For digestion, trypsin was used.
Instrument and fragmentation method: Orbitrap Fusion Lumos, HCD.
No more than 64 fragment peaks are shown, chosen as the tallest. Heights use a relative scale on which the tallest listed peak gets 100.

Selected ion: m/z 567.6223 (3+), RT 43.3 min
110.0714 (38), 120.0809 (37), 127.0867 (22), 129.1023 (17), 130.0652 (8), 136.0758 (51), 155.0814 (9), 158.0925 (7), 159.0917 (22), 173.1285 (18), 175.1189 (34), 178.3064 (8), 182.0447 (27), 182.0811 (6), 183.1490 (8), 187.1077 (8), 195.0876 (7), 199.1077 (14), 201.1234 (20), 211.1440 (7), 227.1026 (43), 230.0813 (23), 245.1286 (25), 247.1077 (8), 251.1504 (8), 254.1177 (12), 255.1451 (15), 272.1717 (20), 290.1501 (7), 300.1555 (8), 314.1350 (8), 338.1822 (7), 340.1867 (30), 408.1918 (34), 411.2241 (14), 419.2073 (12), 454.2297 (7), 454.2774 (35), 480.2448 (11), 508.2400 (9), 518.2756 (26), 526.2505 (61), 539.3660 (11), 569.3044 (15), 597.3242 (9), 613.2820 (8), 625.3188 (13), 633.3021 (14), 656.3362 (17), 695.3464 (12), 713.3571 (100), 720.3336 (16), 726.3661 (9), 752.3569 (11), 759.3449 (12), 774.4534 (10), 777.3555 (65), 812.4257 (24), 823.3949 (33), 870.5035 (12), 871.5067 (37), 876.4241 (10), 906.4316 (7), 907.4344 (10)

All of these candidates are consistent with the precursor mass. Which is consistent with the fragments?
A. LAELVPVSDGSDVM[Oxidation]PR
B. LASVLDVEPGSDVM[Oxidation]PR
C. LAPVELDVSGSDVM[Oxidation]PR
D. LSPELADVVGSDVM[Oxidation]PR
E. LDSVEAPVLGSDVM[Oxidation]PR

D; LSPELADVVGSDVM[Oxidation]PR. Counting the matched b and y ions gives 7 for A, 7 for B, 7 for C, 10 for D and 7 for E.

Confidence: confident
Explained peaks: 713.3571: y7-CH4SO, 777.3555: y7, 526.2505: internal-PELAD, 454.2774: y4-CH4SO, 175.1189: y1, 340.1867: internal-PEL, 518.2756: y4, 812.4257: y8-CH4SO, 201.1234: b2, 272.1717: y2, 173.1285: a2, 656.3362: y6-CH4SO, 720.3336: y6, 255.1451: y2-NH3, 569.3044: y5-CH4SO, 411.2241: internal-PELA, 633.3021: y5, 625.3188: internal-PELADV, 419.2073: y3, 759.3449: y7-H2O, 876.4241: y8, 726.3661: b7, 300.1555: internal-LAD, 314.1350: internal-SPE, 158.0925: y1-NH3